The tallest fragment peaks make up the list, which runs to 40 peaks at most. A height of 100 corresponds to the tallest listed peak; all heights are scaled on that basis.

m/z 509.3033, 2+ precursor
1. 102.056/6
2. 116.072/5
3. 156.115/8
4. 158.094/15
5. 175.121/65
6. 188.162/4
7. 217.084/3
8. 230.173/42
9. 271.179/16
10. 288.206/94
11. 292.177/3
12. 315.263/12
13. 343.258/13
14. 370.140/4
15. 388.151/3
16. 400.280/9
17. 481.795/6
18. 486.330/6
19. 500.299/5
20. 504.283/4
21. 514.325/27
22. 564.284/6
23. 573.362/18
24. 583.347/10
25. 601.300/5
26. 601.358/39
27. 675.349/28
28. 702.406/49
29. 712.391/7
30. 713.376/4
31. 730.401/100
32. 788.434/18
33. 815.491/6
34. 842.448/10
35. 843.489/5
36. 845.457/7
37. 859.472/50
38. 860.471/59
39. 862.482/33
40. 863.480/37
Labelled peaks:
| m/z | ion |
|---|---|
| 175.12 | y1 |
| 288.21 | y2 |
| 504.28 | y4 |
| 675.35 | y6 |
| 343.26 | b1 |
| 400.28 | b2 |
| 514.33 | b3 |
| 601.36 | b4 |
| 730.40 | b5 |
| 843.49 | b6 |
| 158.09 | y1-NH3 |
| 271.18 | y2-NH3 |
| 601.30 | y5-NH3 |
| 583.35 | b4-H2O |
| 712.39 | b5-H2O |
| 713.38 | b5-NH3 |
| 315.26 | a1 |
| 486.33 | a3 |
| 573.36 | a4 |
| 702.41 | a5 |
| 815.49 | a6 |
| 500.30 | precursor-H2O++ |
| 217.08 | int SE |
| 388.15 | int GNSE |
| 102.06 | immonium E |
| 230.17 | tag ion |
Candidates:
* [TMT6plex]-LGNSEIR [0.99]
Modifications: a TMT 6/10/11-plex tag on the N-terminus | Elemental formula: C40[13C]4H77N12[15N]O14 | Theoretical neutral mass: 1016.5817 Da | Matched intensity: 70% | Bond coverage: 6 of 6 | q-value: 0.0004 | Measured neutral mass: 1016.592 Da | Order not fixed by the main ion series: none

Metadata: The sample was prepared from Desulfitobacterium hafniense DCB-2. Desulfitobacterium hafniense strain DCB-2 was grown in six conditions (pyruvate fermentation and five respiratory combinations of electron donors: pyruvate, lactate, H2; and acceptors: fumarate, the organohalide 3-chloro-4-hydroxyphenylacetate) to identify proteins linked to each energy metabolism. Triplicate cultures (18 samples) were split over two TMT10plex sets with a pooled bridge channel, each set fractionated into 12 OFF-Gel fractions. The sample: strain: DCB-2; material: cells; extract: OFF-Gel peptide fraction; fraction: 07. Proteolysis: trypsin. Run on Orbitrap Fusion Lumos, fragmented with HCD.